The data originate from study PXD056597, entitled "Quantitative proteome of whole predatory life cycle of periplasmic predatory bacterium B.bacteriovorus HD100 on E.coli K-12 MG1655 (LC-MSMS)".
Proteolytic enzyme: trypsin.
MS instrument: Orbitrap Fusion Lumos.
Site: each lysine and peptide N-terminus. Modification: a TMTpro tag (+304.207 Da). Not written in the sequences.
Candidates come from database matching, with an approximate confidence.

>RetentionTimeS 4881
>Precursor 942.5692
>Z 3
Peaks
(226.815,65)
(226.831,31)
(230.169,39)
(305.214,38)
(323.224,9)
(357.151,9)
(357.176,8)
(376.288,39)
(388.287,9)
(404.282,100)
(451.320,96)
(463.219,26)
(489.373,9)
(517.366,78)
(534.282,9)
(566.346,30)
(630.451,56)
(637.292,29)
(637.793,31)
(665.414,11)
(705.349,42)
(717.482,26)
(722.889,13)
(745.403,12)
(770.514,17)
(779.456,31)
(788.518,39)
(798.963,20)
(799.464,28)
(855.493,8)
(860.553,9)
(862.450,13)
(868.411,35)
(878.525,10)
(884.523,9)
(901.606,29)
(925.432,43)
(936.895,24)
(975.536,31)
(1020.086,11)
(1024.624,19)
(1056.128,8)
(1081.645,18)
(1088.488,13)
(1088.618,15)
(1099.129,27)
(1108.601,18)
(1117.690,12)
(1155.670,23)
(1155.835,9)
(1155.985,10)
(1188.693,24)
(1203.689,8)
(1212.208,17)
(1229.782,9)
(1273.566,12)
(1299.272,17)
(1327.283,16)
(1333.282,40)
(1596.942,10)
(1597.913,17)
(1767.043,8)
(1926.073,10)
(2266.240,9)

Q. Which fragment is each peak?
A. 451.320 [y1] | 566.346 [y2] | 665.414 [y3] | 779.456 [y4] | 878.525 [y5] | 798.963 [y9++] | 404.282 [b1] | 517.366 [b2] | 630.451 [b3] | 717.482 [b4] | 788.518 [b5] | 901.606 [b6] | 1229.782 [b10] | 975.536 [y6-NH3] | 770.514 [b5-H2O] | 376.288 [a1] | 489.373 [a2] | 936.895 [p-NH3+++] | 305.214 [cleaved tag] | 799.464 [y9++ isotope]

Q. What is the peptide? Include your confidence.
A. VIISALGTGIGKDNVNVDK [99%]

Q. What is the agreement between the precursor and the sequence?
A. Theoretical m/z = 942.5687, thus error = +0.5 ppm.

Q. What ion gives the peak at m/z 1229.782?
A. The m/z 1229.782 peak is b10, meaning the first 10 residues (VIISALGTGI), charge 1+.

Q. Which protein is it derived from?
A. DNA gyrase subunit B (gyrB, Q6MRR8), residues 473 to 491.

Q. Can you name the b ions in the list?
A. b1, b2, b3, b4, b5, b6 and b10.